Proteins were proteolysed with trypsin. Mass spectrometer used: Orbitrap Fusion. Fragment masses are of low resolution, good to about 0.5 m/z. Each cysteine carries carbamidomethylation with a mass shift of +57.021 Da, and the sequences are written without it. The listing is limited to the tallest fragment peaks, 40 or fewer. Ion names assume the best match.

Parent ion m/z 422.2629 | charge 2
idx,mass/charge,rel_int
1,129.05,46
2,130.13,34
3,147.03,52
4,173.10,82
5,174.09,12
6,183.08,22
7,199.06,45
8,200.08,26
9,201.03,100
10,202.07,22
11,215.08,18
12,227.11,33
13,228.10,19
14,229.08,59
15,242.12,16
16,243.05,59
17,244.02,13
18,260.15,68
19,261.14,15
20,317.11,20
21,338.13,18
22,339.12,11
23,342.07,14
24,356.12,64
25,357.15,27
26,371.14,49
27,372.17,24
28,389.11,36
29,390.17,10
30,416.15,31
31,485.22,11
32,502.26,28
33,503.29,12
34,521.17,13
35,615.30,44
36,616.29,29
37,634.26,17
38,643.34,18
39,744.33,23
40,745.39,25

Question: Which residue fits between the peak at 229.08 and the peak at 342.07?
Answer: Gap 112.99: leucine or isoleucine (L/I), residue mass 113.08.

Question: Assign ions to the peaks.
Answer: 147.03 (y1) | 260.15 (y2) | 389.11 (y3) | 502.26 (y4) | 615.30 (y5) | 744.33 (y6) | 229.08 (b2) | 342.07 (b3) | 129.05 (y1-H2O) | 242.12 (y2-H2O) | 485.22 (y4-NH3) | 201.03 (a2) | 390.17 (y3 isotope) | 503.29 (y4 isotope)

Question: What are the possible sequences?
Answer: VELIELK
Posterior probability: 99%
Close rivals: none found